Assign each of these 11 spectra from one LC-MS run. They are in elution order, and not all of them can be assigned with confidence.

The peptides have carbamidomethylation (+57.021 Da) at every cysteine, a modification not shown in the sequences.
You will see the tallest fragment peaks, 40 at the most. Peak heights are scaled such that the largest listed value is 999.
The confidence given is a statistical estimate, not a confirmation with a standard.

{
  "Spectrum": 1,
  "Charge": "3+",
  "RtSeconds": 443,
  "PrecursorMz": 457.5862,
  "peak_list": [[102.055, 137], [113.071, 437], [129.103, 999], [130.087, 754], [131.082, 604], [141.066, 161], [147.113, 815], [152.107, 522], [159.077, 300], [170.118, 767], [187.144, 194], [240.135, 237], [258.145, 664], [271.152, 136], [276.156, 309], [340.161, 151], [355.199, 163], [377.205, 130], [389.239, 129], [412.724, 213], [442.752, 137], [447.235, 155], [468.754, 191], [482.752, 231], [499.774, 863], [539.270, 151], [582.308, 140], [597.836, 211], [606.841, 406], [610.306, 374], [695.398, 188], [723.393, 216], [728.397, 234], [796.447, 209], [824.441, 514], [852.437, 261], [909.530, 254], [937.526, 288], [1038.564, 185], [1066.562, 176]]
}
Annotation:
  147.113 y1
  276.156 y2
  389.239 y3
  728.397 y7
  442.752 y8^2
  499.774 y9^2
  606.841 y10^2
  159.077 b2
  129.103 y1-18
  130.087 y1-17
  258.145 y2-18
  597.836 y10-18^2
  141.066 b2-18
  355.199 b3-18
  447.235 b8-18^2
  482.752 b9-18^2
  131.082 a2
  271.152 internal NR
  340.161 internal PGNA
  102.055 imm. E
Leading candidate: GTK(+86.04)NRPGNALEK - 0.90
Precursor error: +3.9 ppm | Share of listed intensity explained: 57% | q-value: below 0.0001 | Taxon: Mus musculus | Neutral mass: 1369.737 Da | Residues the ladder does not order: G1-T2, P6-A9

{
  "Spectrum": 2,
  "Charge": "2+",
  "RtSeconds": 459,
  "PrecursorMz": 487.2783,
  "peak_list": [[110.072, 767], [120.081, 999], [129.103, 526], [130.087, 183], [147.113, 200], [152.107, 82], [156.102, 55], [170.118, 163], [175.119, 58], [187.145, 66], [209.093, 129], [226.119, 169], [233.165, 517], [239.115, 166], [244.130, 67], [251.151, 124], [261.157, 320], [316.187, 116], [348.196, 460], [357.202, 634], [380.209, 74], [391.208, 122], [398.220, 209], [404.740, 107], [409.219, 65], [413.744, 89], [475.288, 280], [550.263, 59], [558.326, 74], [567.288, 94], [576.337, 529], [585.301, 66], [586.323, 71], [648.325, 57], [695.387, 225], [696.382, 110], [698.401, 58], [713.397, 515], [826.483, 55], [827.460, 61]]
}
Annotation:
  147.113 y1
  475.288 y3
  576.337 y4
  826.483 y6
  413.744 y6^2
  261.157 b2
  398.220 b3
  713.397 b5
  357.202 b5^2
  129.103 y1-18
  130.087 y1-17
  244.130 y2-17
  558.326 y4-18
  404.740 y6-18^2
  380.209 b3-18
  695.387 b5-18
  348.196 b5-18^2
  233.165 a2
  239.115 internal HT
  251.151 internal LH
  316.187 internal TK(+86.04)
  567.288 internal HTK(+86.04)N
  110.072 imm. H
  120.081 imm. F
Leading candidate: FLHTK(+86.04)NK - 0.85
Precursor error: +2.9 ppm | Share of listed intensity explained: 84% | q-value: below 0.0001 | Taxon: Mus musculus | Neutral mass: 972.542 Da | Residues the ladder does not order: none

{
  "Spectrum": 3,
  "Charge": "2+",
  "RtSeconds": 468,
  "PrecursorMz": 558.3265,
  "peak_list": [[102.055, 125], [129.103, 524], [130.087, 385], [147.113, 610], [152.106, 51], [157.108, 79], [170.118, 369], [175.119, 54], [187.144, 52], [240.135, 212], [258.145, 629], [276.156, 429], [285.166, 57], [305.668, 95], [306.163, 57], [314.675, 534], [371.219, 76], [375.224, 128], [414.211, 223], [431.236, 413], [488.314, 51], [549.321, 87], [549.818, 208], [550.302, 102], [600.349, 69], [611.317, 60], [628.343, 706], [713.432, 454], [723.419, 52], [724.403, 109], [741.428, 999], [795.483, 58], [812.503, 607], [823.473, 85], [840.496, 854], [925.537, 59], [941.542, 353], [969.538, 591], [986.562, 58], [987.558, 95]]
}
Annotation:
  147.113 y1
  276.156 y2
  375.224 y3
  488.314 y4
  285.166 b2
  414.211 b3
  628.343 b4
  314.675 b4^2
  741.428 b5
  371.219 b5^2
  840.496 b6
  969.538 b7
  129.103 y1-18
  130.087 y1-17
  258.145 y2-18
  941.542 y7-18
  611.317 b4-17
  305.668 b4-18^2
  306.163 b4-17^2
  723.419 b5-18
  724.403 b5-17
  823.473 b6-17
  600.349 a4
  713.432 a5
  812.503 a6
  549.321 precursor-18^2
  549.818 precursor-17^2
  102.055 imm. E
Leading candidate: RQEK(+86.04)LVEK - 0.90
Precursor error: +3.4 ppm | Share of listed intensity explained: 85% | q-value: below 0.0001 | Neutral mass: 1114.638 Da | Residues the ladder does not order: R1-Q2

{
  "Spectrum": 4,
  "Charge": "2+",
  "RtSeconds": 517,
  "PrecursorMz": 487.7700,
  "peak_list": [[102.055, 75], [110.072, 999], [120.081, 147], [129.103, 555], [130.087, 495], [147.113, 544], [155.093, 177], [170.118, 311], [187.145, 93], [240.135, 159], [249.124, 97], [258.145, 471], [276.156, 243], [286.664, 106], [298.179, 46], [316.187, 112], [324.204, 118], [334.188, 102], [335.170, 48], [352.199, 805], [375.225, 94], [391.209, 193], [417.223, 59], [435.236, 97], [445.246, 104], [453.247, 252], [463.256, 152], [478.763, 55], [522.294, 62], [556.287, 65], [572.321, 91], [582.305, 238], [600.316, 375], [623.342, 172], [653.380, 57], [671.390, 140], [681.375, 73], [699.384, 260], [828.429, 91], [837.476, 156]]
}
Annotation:
  147.113 y1
  276.156 y2
  375.225 y3
  522.294 y4
  623.342 y5
  837.476 y6
  352.199 b2
  453.247 b3
  600.316 b4
  699.384 b5
  828.429 b6
  129.103 y1-18
  130.087 y1-17
  258.145 y2-18
  334.188 b2-18
  335.170 b2-17
  435.236 b3-18
  582.305 b4-18
  681.375 b5-18
  324.204 a2
  572.321 a4
  671.390 a5
  478.763 precursor-18^2
  249.124 internal TF
  298.179 internal K(+86.04)T-18
  316.187 internal K(+86.04)T
  445.246 internal K(+86.04)TF-18
  463.256 internal K(+86.04)TF
  102.055 imm. E
  110.072 imm. H
  120.081 imm. F
Leading candidate: HK(+86.04)TFVEK - 0.90
Precursor error: +2.2 ppm | Share of listed intensity explained: 86% | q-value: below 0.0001 | Taxon: Mus musculus | Neutral mass: 973.525 Da | Residues the ladder does not order: none

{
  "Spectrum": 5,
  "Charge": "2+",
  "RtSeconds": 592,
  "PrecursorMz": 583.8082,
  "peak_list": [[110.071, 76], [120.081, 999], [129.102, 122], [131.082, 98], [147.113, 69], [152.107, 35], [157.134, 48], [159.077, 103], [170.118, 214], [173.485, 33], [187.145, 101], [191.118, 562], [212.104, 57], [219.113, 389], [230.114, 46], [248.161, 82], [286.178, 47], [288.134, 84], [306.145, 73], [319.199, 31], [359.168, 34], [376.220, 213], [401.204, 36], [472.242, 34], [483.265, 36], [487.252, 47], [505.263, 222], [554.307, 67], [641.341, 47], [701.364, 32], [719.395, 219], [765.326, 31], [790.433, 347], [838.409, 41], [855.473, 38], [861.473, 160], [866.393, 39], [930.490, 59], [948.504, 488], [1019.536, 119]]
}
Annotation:
  147.113 y1
  248.161 y2
  319.199 y3
  376.220 y4
  505.263 y5
  719.395 y6
  790.433 y7
  861.473 y8
  948.504 y9
  1019.536 y10
  219.113 b2
  306.145 b3
  129.102 y1-18
  487.252 y5-18
  930.490 y9-18
  288.134 b3-18
  359.168 b4-18
  191.118 a2
  131.082 internal AS-28
  159.077 internal AS
  212.104 internal ASA-18
  230.114 internal ASA
  286.178 internal AK(+86.04)
  401.204 internal K(+86.04)EG
  472.242 internal AK(+86.04)EG
  120.081 imm. F
Leading candidate: FASAAK(+86.04)EGATK - 0.90
Precursor error: +3.4 ppm | Share of listed intensity explained: 85% | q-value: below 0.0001 | Taxon: Mus musculus | Neutral mass: 1165.602 Da | Residues the ladder does not order: none

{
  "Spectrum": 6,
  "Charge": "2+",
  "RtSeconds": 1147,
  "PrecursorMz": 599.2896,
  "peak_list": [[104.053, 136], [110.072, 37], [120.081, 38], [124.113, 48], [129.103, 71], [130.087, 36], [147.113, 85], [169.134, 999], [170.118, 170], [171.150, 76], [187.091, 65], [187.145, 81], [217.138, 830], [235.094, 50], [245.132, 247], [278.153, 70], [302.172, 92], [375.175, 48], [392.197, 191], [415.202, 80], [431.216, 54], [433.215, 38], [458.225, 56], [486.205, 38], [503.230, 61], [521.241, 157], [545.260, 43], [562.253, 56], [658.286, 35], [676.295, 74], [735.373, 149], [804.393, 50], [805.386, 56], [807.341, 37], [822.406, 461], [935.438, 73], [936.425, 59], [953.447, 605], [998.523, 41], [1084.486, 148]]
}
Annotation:
  147.113 y1
  278.153 y2
  392.197 y3
  521.241 y4
  735.373 y5
  822.406 y6
  953.447 y7
  1084.486 y8
  245.132 b2
  129.103 y1-18
  130.087 y1-17
  503.230 y4-18
  804.393 y6-18
  805.386 y6-17
  935.438 y7-18
  936.425 y7-17
  217.138 a2
  302.172 internal SK(+86.04)
  415.202 internal MSK(+86.04)-18
  431.216 internal SK(+86.04)E
  433.215 internal MSK(+86.04)
  458.225 internal K(+86.04)EN
  545.260 internal SK(+86.04)EN
  562.253 internal MSK(+86.04)E
  104.053 imm. M
Leading candidate: LMMSK(+86.04)ENMK - 0.90
Precursor error: +3.6 ppm | Share of listed intensity explained: 68% | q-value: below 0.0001 | Neutral mass: 1196.565 Da | Residues the ladder does not order: none

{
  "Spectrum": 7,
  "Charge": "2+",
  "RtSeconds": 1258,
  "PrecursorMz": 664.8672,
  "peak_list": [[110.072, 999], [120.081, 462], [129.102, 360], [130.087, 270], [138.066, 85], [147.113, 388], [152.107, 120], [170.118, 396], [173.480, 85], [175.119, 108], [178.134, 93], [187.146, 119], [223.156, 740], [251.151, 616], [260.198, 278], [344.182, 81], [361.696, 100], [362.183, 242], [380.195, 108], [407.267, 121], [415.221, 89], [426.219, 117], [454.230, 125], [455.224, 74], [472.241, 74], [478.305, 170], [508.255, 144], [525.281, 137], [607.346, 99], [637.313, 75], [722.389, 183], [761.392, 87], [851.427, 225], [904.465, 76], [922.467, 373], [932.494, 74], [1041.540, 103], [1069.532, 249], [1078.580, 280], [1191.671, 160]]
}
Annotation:
  147.113 y1
  260.198 y2
  407.267 y3
  478.305 y4
  607.346 y5
  1078.580 y8
  1191.671 y9
  251.151 b2
  380.195 b3
  508.255 b4
  722.389 b5
  361.696 b5^2
  851.427 b6
  426.219 b6^2
  922.467 b7
  1069.532 b8
  129.102 y1-18
  130.087 y1-17
  362.183 b3-18
  904.465 b7-18
  223.156 a2
  1041.540 a8
  344.182 internal K(+86.04)E
  415.221 internal K(+86.04)EA
  454.230 internal EQK(+86.04)-18
  472.241 internal EQK(+86.04)
  110.072 imm. H
  120.081 imm. F
Leading candidate: HLEQK(+86.04)EAFLK - 0.90
Precursor error: +4.7 ppm | Share of listed intensity explained: 83% | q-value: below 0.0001 | Neutral mass: 1327.720 Da | Residues the ladder does not order: none

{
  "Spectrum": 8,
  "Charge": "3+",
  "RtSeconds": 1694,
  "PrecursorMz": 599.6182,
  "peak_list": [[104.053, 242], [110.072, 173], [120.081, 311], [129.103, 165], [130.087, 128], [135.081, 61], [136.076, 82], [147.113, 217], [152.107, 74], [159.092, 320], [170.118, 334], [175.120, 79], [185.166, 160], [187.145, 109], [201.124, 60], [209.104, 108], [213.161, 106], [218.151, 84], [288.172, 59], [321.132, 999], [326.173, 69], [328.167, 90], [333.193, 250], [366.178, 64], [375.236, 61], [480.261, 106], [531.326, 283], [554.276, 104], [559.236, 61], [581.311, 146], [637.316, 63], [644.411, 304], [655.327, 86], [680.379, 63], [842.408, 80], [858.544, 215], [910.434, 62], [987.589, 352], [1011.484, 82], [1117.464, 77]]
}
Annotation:
  147.113 y1
  333.193 y2
  480.261 y3
  581.311 y4
  680.379 y5
  910.434 y7
  1011.484 y8
  554.276 b4
  655.327 b5
  328.167 b5^2
  1117.464 b9
  559.236 b9^2
  129.103 y1-18
  130.087 y1-17
  637.316 b5-18
  104.053 imm. M
  110.072 imm. H
  120.081 imm. F
  159.092 imm. W
Leading candidate: MK(+86.04)AHTMTDDVTFWK - 0.80
Neutral mass: 1795.833 Da

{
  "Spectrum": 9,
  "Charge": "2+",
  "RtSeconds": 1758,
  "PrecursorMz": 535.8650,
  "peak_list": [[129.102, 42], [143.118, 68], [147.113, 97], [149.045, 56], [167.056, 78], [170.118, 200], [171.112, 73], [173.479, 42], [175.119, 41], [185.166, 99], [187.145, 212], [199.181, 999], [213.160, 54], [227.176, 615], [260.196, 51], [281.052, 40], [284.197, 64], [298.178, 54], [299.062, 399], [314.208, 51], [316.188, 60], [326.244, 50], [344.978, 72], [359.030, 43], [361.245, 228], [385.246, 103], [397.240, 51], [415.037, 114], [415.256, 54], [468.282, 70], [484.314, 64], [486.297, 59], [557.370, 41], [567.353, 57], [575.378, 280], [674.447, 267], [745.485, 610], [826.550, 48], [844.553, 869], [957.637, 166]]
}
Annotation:
  147.113 y1
  260.196 y2
  361.245 y3
  575.378 y4
  674.447 y5
  745.485 y6
  844.553 y7
  957.637 y8
  227.176 b2
  326.244 b3
  129.102 y1-18
  557.370 y4-18
  826.550 y7-18
  199.181 a2
  143.118 internal VA-28
  171.112 internal VA
  185.166 internal LV-28
  213.160 internal LV
  284.197 internal LVA
  298.178 internal K(+86.04)T-18
  314.208 internal VK(+86.04)
  316.188 internal K(+86.04)T
  385.246 internal AVK(+86.04)
  415.256 internal VK(+86.04)T
  484.314 internal VAVK(+86.04)
  486.297 internal AVK(+86.04)T
Leading candidate: ILVAVK(+86.04)TLK - 0.90
Precursor error: +4.1 ppm | Share of listed intensity explained: 78% | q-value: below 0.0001 | Taxon: Mus musculus | Neutral mass: 1069.715 Da | Residues the ladder does not order: none

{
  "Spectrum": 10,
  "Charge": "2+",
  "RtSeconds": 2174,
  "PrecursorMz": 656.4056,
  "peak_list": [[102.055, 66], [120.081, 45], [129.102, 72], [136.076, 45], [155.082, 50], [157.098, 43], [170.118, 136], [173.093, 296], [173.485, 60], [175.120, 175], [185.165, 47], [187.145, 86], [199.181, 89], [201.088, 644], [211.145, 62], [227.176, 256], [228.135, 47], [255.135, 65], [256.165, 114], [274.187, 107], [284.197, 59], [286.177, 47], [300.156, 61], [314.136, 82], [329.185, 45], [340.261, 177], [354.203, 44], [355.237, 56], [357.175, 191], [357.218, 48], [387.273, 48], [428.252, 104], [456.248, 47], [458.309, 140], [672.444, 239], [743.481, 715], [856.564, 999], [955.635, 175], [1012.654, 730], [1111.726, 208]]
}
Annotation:
  175.120 y1
  274.187 y2
  387.273 y3
  458.309 y4
  672.444 y5
  743.481 y6
  856.564 y7
  955.635 y8
  1012.654 y9
  1111.726 y10
  201.088 b2
  300.156 b3
  357.175 b4
  456.248 b5
  173.093 a2
  329.185 a4
  428.252 a5
  129.102 internal VG-28
  157.098 internal VG
  256.165 internal VGV
  284.197 internal VIA
  286.177 internal AK(+86.04)
  357.218 internal AK(+86.04)A
  102.055 imm. E
Leading candidate: AEVGVIAK(+86.04)ALVR - 0.90
Precursor error: +3.4 ppm | Share of listed intensity explained: 80% | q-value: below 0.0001 | Taxon: Mus musculus | Neutral mass: 1310.797 Da | Residues the ladder does not order: A1-E2

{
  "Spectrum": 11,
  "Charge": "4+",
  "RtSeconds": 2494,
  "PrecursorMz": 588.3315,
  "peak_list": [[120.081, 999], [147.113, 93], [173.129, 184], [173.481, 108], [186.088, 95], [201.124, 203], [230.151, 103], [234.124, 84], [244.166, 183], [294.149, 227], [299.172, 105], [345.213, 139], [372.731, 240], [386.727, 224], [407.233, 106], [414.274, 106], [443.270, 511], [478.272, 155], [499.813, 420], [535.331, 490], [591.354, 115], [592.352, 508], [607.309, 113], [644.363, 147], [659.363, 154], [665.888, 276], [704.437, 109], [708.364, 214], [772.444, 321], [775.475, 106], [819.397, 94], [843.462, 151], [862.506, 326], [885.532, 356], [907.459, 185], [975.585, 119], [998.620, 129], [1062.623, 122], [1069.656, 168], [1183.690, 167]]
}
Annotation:
  147.113 y1
  294.149 y2
  407.233 y3
  478.272 y4
  607.309 y5
  708.364 y6
  907.459 y8
  659.363 b5
  772.444 b6
  386.727 b6^2
  885.532 b7
  443.270 b7^2
  998.620 b8
  499.813 b8^2
  1069.656 b9
  535.331 b9^2
  1183.690 b10
  592.352 b10^2
  665.888 b11^2
  230.151 y2-64
  414.274 y4-64
  644.363 y6-64
  819.397 y7-17
  843.462 y8-64
  186.088 internal AN
  299.172 internal LAN
  120.081 imm. F
Leading candidate: GLHHK(+86.04)ILLANFLAQTEALM(+15.99)K - 0.90
Precursor error: +3.8 ppm | Share of listed intensity explained: 76% | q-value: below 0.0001 | Neutral mass: 2349.297 Da | Residues the ladder does not order: G1-K5, A13-Q14

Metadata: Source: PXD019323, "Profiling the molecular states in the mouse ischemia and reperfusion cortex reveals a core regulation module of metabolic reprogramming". The material is from Mus musculus. The study examines how lactate accumulating during the ischemia stage of ischemic stroke affects brain injury through protein lysine lactylation. Label-free proteome and lactylproteome profiling compared mouse ischemic cortex from sham mice, mice after 6 h ischemia, and mice after 1.5 h ischemia plus 24 h reperfusion, with three replicates per group. Digestion protease: trypsin. Run on Q Exactive Plus, fragmented with HCD.